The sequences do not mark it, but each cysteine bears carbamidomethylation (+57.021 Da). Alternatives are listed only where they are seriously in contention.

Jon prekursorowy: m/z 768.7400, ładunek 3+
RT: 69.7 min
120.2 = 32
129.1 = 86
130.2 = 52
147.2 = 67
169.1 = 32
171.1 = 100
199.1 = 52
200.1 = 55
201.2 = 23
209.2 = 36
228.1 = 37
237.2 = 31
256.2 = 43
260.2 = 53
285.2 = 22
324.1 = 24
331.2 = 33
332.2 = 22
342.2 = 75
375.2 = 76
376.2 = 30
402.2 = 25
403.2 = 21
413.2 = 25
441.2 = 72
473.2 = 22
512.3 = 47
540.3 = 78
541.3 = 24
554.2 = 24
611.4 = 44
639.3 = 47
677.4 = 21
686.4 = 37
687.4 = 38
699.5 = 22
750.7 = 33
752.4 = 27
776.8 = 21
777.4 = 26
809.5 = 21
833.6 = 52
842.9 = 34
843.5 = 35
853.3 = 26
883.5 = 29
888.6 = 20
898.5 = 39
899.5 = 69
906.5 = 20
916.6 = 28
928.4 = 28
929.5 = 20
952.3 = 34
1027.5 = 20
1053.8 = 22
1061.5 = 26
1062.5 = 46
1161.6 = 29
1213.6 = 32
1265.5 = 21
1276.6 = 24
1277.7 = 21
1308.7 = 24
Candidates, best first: no reliable match
Neutral mass: 2303.198 Da

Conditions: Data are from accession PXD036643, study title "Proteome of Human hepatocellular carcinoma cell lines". The sample was prepared from Homo sapiens. Cells lysed in T-PER with sonication, FASP trypsin digestion, high-pH reversed-phase tip fractionation into six fractions; nanoLC C18 80-min gradient on Orbitrap Fusion Lumos, DDA with HCD and ion-trap MS2. Sample conditions: run type: fraction series; strain: HCCLM3; material: cultured cells; health: hepatocellular carcinoma; medium: DMEM with 10% fetal bovine serum; extract: whole-cell lysate tryptic peptides, high-pH reversed-phase fractionated; fraction: 1. The proteins underwent trypsin digestion. Fragmentation = HCD. MS2 resolution: low (0.5 m/z tolerance).